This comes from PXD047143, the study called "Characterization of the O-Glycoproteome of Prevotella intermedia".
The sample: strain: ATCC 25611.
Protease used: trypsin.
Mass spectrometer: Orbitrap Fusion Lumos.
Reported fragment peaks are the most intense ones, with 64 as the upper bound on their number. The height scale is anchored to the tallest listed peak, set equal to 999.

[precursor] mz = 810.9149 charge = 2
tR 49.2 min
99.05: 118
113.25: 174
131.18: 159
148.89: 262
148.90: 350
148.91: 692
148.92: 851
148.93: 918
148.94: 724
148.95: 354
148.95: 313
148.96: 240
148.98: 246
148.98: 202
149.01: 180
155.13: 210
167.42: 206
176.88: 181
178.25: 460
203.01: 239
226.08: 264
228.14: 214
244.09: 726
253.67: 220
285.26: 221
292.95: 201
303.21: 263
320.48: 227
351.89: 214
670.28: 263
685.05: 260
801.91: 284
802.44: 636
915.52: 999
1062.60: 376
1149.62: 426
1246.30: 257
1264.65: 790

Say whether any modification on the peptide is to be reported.
No, none.

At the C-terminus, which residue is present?
Lysine, K.

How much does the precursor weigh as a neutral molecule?
1619.815 Da; that is (m/z − 1.00728) times 2.

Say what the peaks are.
303.21 = y2 +RK, 802.44 = y7, 915.52 = y8 +I, 1062.60 = y9 +F, 1149.62 = y10 +S, 1264.65 = y11 +D, 244.09 = b2 +EN, 226.08 = b2-H2O, 801.91 = parent-H2O 2+

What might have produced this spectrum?
ENIDSFIEAALDRK
Assignment confidence: near certain

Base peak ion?
The peak at m/z 915.52 is the ion y8, which here means the last 8 residues (IEAALDRK), charge 1+.

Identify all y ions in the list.
y2, y7, y8, y9, y10 and y11.

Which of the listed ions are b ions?
b2.